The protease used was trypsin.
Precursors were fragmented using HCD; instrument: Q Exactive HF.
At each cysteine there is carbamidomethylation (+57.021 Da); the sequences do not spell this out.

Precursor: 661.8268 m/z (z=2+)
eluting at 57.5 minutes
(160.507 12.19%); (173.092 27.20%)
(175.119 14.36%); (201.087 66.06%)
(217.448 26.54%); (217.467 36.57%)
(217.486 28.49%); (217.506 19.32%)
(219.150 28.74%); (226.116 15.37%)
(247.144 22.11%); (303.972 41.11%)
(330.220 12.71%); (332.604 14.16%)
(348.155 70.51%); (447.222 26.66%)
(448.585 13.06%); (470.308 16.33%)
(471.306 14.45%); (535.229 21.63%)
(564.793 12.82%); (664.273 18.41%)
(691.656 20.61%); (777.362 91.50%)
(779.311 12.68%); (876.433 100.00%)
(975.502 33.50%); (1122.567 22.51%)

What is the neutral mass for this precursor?
M = (m/z − 1.00728) × 2 = 1321.639 Da.

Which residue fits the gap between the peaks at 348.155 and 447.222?
Delta = 99.067; match: valine (V) (residue mass 99.068).

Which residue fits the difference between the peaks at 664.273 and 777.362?
The separation is 113.089, consistent with leucine or isoleucine (L/I) at residue mass 113.084.

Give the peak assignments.
535.229 [y5], 664.273 [y6 +E], 777.362 [y7 +I], 876.433 [y8 +V], 975.502 [y9 +V], 1122.567 [y10 +F], 201.087 [b2 +AE], 348.155 [b3 +F], 447.222 [b4 +V], 173.092 [a2], 219.150 [int(FV-CO)], 247.144 [int(FV)]

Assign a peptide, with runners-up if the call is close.
AEFVVIEDGESK (0.99)

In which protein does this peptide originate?
Paralemmin 1b isoform X1 (palm1b, A0AC58GIN9), residues 186 to 197.

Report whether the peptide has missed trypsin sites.
None were missed.

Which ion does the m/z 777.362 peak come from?
m/z 777.362, ion y7, the last 7 residues (IEDGESK), charge 1+.